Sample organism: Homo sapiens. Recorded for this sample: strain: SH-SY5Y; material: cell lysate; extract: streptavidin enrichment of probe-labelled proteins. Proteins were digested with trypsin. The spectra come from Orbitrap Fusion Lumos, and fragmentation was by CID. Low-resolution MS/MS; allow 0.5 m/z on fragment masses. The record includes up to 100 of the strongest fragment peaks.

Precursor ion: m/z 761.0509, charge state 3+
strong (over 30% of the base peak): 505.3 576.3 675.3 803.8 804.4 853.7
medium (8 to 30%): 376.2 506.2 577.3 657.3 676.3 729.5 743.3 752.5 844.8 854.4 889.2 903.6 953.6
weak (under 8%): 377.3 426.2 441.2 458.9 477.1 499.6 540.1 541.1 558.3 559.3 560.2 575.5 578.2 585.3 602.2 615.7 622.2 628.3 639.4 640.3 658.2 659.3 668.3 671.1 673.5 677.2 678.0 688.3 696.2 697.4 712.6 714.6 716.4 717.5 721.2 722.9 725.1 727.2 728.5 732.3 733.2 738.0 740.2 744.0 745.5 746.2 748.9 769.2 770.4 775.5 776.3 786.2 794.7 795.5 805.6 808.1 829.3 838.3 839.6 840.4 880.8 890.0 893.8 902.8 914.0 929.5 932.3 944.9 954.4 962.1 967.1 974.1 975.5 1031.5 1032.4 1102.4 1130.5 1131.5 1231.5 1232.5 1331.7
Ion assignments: 376.2 -> y1+ | 505.3 -> y2+ | 576.3 -> y3+ | 775.5 -> y11++ | 967.1 -> y15++ | 477.1 -> b5+ | 732.3 -> b8+ | 829.3 -> b9+ | 889.2 -> b17++ | 953.6 -> b18++ | 657.3 -> b7-H2O+ | 675.3 -> b7+ or y4+ | 803.8 -> b15++ or y12++ | 853.7 -> y13++ or b16++ | 377.3 -> y1+ isotope | 506.2 -> y2+ isotope | 577.3 -> y3+ isotope | 658.2 -> b7-H2O+ isotope
Best hit: SSSSQVVGPVQEEEYVAEK(+229.16) (confidence 0.98)
Mods: a TMT 6/10/11-plex tag on K19 | Formula: C95[13C]4H158N23[15N]O37 | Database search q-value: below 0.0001 | From protein: A-kinase anchor protein 1, mitochondrial (AKAP1, Q92667) | Location: 248-266 | Order not fixed by the main ion series: V6-G8, V10-V16